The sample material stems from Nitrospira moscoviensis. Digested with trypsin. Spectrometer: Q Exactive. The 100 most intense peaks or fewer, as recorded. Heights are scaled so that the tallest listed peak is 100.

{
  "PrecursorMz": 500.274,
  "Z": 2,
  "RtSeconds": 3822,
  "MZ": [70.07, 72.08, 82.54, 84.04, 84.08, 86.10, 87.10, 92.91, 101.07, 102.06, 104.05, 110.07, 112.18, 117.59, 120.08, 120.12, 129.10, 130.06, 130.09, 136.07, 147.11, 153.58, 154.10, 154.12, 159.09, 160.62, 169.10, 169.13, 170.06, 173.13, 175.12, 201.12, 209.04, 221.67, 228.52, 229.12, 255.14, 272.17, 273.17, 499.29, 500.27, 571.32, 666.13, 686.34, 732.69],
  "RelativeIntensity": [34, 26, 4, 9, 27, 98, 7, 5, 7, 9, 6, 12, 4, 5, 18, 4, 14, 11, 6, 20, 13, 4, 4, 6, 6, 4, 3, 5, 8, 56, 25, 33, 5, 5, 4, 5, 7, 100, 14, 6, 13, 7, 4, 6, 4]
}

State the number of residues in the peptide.
Peptide length = 9 residues.

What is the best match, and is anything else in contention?
SLLDLADPR
Confidence: confident

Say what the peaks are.
70.07 is imm. P | 86.10 is imm. L/I | 87.10 is imm. L/I 13C | 173.13 is a2 | 175.12 is y1 | 201.12 is b2 | 229.12 is int(LD) | 255.14 is y2-NH3 | 272.17 is y2 | 273.17 is y2 13C | 500.27 is p++ | 571.32 is y5 | 686.34 is y6